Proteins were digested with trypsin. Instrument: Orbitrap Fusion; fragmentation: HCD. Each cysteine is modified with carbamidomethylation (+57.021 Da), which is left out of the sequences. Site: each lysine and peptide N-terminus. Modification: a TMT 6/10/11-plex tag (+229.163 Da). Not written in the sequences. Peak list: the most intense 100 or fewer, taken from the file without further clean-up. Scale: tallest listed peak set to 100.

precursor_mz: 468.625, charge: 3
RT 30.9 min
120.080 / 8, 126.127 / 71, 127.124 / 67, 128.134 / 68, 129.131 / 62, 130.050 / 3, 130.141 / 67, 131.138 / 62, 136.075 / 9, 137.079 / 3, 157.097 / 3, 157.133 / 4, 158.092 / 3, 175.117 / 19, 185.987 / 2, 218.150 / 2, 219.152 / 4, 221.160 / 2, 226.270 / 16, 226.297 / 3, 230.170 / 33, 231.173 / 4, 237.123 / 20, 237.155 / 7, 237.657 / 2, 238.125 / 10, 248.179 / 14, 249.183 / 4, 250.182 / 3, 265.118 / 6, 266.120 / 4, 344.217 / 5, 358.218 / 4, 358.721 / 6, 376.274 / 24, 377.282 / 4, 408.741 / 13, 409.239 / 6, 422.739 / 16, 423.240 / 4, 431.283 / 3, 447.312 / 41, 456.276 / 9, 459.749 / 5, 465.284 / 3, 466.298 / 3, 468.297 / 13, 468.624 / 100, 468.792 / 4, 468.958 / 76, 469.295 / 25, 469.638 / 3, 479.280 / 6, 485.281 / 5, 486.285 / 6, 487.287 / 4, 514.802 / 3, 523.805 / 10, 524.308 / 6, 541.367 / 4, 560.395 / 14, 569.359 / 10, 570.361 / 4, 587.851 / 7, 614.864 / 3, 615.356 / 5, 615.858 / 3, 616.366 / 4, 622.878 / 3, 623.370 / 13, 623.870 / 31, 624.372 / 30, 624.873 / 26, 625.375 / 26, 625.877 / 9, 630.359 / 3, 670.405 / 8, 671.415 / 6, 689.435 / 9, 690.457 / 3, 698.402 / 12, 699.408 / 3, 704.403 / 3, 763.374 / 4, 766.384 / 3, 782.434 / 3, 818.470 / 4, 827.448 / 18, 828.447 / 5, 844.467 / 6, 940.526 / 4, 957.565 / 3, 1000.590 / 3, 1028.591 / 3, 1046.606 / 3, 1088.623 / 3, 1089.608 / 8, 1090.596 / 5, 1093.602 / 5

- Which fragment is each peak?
  468.624 -> parent^3+, 468.958 -> parent^3+ M+1, 126.127 -> reporter, 128.134 -> reporter, 127.124 -> reporter, 130.141 -> reporter, 131.138 -> reporter, 129.131 -> reporter, 447.312 -> y2, 230.170 -> cleaved tag, 469.295 -> parent^3+ M+2, 376.274 -> y1, 827.448 -> b5-NH3, 422.739 -> b5^2+, 560.395 -> y3, 698.402 -> b4-NH3, 569.359 -> b3-NH3, 456.276 -> b2-NH3, 689.435 -> y4, 237.155 -> b2^2+, 479.280 -> b6^2+, 844.467 -> b5, 828.447 -> b5-NH3 M+1, 358.218 -> b4^2+, 940.526 -> b6-NH3, 570.361 -> b3-NH3 M+1, 231.173 -> cleaved tag M+1, 423.240 -> b5^2+ M+1, 1028.591 -> b7, 514.802 -> b7^2+, 699.408 -> b4-NH3 M+1, 1000.590 -> a7, 237.657 -> b2^2+ M+1

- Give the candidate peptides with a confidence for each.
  {"SRLEELAK": "99%"}